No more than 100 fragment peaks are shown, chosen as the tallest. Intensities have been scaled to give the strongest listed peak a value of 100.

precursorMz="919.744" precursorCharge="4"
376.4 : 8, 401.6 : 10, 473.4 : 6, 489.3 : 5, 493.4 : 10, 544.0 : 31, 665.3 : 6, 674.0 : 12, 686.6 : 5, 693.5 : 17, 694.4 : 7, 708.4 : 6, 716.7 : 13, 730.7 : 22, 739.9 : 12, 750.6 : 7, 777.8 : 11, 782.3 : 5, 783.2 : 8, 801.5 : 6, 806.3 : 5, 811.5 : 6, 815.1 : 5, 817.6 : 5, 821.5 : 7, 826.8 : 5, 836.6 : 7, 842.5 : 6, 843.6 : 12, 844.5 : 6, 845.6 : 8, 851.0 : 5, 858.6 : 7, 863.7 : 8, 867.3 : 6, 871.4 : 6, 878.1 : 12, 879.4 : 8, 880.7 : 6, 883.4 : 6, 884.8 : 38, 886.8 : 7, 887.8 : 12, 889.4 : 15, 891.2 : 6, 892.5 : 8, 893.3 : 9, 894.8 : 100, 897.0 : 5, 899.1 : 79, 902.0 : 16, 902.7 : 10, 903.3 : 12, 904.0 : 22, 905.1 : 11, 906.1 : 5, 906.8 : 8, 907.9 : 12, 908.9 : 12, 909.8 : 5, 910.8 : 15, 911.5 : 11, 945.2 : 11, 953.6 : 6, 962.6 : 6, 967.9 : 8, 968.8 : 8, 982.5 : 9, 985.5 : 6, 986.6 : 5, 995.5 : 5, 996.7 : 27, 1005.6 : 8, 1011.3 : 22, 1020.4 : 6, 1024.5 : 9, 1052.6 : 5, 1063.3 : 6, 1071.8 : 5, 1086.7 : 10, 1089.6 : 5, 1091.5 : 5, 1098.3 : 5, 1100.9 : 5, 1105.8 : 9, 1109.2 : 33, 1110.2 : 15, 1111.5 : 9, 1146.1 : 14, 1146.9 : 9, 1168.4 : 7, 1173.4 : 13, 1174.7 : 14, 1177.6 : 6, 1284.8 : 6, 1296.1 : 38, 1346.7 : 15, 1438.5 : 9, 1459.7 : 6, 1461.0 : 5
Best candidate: (+229.16)-DNIRQEPYTLPQGFTWDALDLGDRGVLK(+229.16), 0.99
Formula: C160[13C]8H261N41[15N]2O49 | Monoisotopic mass: 3674.9462 Da | Intensity explained: 40% | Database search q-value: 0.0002 | Organism: Mus musculus | Observed mass: 3674.947 Da
Annotated peaks: 376.4: y1; 489.3: y2; 801.5: y5; 401.6: y5^2+; 1086.7: y8; 544.0: y8^2+; 693.5: y11^2+; 894.8: y14^2+; 967.9: y15^2+; 996.7: y16^2+; 1109.2: y18^2+; 739.9: y18^3+; 777.8: y19^3+; 1111.5: y27^3+; 985.5: b6; 493.4: b6^2+; 1346.7: b9; 674.0: b9^2+; 1459.7: b10; 730.7: b10^2+; 945.2: b14^2+; 995.5: b15^2+; 1146.1: b17^2+; 1296.1: b20^2+; 1438.5: b23^2+; 1011.3: b24^3+

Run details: Species of origin: Mus musculus. Digestion protease: trypsin. Peptides were fragmented with CID. Fragment m/z values are accurate only to about 0.5.